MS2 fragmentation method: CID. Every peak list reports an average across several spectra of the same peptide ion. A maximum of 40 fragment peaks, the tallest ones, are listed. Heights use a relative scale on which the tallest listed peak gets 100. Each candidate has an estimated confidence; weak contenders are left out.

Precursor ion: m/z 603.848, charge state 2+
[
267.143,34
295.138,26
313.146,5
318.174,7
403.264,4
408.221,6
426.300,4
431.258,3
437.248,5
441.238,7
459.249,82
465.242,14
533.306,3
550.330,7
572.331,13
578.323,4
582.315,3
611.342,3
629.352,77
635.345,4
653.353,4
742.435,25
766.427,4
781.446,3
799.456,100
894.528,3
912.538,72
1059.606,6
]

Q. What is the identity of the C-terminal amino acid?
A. The residue is lysine (K).

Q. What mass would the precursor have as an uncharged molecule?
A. 1205.681 Da, the result of (m/z minus 1.00728) times 2.

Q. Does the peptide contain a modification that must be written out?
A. No modifications to list.

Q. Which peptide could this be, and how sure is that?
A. FFLGIGLPGSAK (very strong)

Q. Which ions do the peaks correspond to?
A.
ion	m/z
a2	267.143
b2	295.138
int. PGSA	313.146
int. FLG	318.174
b3	408.221
int. FLGI	431.258
a4	437.248
y5-H2O	441.238
y5	459.249
b4	465.242
a5	550.330
y6	572.331
b5	578.323
y7-H2O	611.342
y7	629.352
b6	635.345
y8	742.435
y9-H2O	781.446
y9	799.456
y10-H2O	894.528
y10	912.538
y11	1059.606

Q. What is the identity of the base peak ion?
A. m/z 799.456 = y9; the last 9 residues (GIGLPGSAK), charge 1+.